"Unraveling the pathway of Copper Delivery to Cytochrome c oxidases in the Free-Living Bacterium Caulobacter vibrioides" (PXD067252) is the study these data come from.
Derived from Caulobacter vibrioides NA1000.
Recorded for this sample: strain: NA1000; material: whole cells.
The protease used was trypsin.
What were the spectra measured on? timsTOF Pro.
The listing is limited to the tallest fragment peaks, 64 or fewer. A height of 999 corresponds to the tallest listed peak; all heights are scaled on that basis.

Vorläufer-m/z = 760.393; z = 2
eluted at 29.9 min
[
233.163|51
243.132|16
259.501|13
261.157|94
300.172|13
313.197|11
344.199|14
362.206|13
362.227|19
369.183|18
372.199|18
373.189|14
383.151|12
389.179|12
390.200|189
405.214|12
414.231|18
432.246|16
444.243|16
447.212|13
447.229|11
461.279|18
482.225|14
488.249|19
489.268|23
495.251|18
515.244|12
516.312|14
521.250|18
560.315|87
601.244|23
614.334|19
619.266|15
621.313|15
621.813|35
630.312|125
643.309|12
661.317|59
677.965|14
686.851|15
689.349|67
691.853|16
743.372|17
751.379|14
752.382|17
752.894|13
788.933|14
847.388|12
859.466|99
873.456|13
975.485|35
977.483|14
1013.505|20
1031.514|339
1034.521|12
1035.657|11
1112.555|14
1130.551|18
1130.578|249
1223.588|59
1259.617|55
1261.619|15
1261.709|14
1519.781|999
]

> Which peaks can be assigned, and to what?
y4 = 560.315, y5 +E = 689.349, y7 +VA = 859.466, y9 +GD = 1031.514, y10 +V = 1130.578, y11 +E = 1259.617, y11^2+ = 630.312, y12^2+ +L = 686.851, b2 +FL = 261.157, b3 +E = 390.200, b4 +V = 489.268, b6 +GD = 661.317, y6-17 = 743.372, y9-18 = 1013.505, y10-18 = 1112.555, y11-18^2+ = 621.313, y11-17^2+ = 621.813, b3-18 = 372.199, b6-18 = 643.309, a2 = 233.163, a3 = 362.206, precursor-18^2+ = 751.379, int. LE = 243.132, int. EQEK = 515.244

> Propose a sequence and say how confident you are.
FLEVGDVAEQEKR (secure, 99%)

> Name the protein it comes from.
Heat-inducible transcription repressor HrcA (hrcA, B8GXP3), residues 93 to 105.

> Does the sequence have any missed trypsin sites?
1 left uncut: after K12.